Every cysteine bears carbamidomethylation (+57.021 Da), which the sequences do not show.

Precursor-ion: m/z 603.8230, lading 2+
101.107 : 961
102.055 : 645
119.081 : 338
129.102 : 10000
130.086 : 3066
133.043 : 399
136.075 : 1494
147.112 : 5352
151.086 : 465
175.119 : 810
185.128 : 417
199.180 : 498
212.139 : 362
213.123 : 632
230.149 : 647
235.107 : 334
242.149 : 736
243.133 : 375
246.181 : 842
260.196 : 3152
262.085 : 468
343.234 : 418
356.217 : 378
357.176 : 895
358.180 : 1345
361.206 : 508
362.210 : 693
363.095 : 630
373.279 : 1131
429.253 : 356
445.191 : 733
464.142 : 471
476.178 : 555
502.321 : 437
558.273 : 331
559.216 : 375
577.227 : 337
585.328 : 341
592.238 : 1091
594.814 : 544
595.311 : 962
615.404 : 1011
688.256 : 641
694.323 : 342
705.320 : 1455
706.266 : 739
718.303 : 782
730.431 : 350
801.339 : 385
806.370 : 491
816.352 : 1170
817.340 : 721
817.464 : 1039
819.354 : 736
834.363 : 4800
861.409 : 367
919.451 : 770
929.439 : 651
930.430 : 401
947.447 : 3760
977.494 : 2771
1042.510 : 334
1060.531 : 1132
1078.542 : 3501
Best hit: KTCSDLEIIK
Probability: 0.99
Not ruled out: -
Elemental formula: C51H91N13O18S; Calculated mass: 1205.6326 Da; Bond coverage: 9 of 9; Source protein: Myosin heavy chain, striated muscle-like isoform X1 (LOC116299520, A0A6P8IE54); Protein positions: 1258-1267; Order not fixed by the main ion series: none
What each peak is:
| m/z | ion |
|---|---|
| 101.107 | a1+ |
| 102.055 | Imm-E |
| 129.102 | y1-H2O+ |
| 130.086 | y1-NH3+ |
| 133.043 | Imm-C(cam) |
| 147.112 | y1+ |
| 212.139 | b2-H2O+ |
| 213.123 | b2-NH3+ |
| 230.149 | b2+ |
| 243.133 | int. LE |
| 260.196 | y2+ |
| 262.085 | int. TC |
| 356.217 | int. LEI |
| 363.095 | int. CSD |
| 373.279 | y3+ |
| 445.191 | int. SDLE |
| 464.142 | int. TCSD |
| 476.178 | int. CSDL |
| 502.321 | y4+ |
| 592.238 | b5+ |
| 594.814 | precursor-H2O++ |
| 595.311 | precursor-NH3++ |
| 615.404 | y5+ |
| 705.320 | b6+ |
| 730.431 | y6+ |
| 806.370 | a7+ |
| 816.352 | b7-H2O+ |
| 817.340 | b7-NH3+ |
| 817.464 | y7+ |
| 834.363 | b7+ |
| 919.451 | a8+ |
| 929.439 | b8-H2O+ |
| 930.430 | b8-NH3+ |
| 947.447 | b8+ |
| 977.494 | y8+ |
| 1060.531 | b9+ |
| 1078.542 | y9+ |

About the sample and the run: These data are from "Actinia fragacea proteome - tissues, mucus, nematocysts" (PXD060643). The sample material stems from Actinia fragacea. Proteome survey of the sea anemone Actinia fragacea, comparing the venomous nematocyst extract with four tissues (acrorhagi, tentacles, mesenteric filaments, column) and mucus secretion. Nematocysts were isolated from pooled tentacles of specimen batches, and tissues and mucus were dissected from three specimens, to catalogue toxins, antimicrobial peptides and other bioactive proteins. Sample conditions: material: nematocysts; extract: SDT buffer protein extract, trypsin digest. Cleavage enzyme: trypsin. MS/MS acquired on Q Exactive HF.